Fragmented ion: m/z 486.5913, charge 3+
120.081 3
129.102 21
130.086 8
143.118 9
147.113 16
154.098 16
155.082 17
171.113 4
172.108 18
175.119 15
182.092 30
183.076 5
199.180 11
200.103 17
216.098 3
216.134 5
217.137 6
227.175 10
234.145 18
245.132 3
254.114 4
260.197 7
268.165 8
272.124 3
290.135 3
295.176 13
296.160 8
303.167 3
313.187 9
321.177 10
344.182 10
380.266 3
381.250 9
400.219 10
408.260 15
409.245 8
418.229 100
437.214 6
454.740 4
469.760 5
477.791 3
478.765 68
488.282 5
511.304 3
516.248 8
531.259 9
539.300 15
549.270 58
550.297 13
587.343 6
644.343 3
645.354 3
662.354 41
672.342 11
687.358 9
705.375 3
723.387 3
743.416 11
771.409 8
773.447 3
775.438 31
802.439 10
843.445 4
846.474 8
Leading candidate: RGGTSGVGVHLFDR - very likely, 90%
Precursor error: -1.0 ppm
Backbone bonds with an ion: 7 of 13
Order not shown by the fragments: R1-G6, F12-D13
Peak annotations:
120.08: imm F
175.12: y1
344.18: y5++
437.21: y3
454.74: b10++
516.25: b6
550.30: y4
644.34: a8
672.34: b8
687.36: y5
743.42: a9
771.41: b9
843.45: y7

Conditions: Sample conditions: organism: Metallosphaera javensis; material: whole cells; treatment: none (host monoculture). Enzyme: trypsin. Peptides were fragmented with HCD and the spectra were recorded on Orbitrap Exploris 480.